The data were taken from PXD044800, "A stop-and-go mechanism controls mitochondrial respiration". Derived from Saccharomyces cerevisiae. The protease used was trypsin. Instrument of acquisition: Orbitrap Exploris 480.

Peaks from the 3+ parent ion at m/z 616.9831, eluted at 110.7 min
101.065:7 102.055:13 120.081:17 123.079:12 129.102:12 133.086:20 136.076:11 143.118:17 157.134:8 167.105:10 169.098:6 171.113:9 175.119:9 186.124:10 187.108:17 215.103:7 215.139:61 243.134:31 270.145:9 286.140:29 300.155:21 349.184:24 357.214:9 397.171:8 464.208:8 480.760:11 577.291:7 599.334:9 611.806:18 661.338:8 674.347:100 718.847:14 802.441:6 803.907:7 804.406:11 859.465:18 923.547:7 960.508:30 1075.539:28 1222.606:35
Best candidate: LEGIDVFDTK(cam)PLDSSR
P(correct): 75%
Precursor neutral mass: 1847.927 Da
Matched peaks: y1 (175.119) | y3 (349.184) | y4 (464.208) | y5 (577.291) | y6 (674.347) | y7 (859.465) | y8 (960.508) | y8^2 (480.760) | y9 (1075.539) | y10 (1222.606) | y10^2 (611.806) | y11^2 (661.338) | y12^2 (718.847) | y14^2 (803.907) | b2 (243.134) | b3 (300.155) | a2 (215.139) | internal-GI-CO (143.118) | internal-GI (171.113) | internal-DV-CO (187.108) | internal-DV (215.103) | internal-GID (286.140) | imm E (102.055) | imm F (120.081) | y14^2 M+1 (804.406)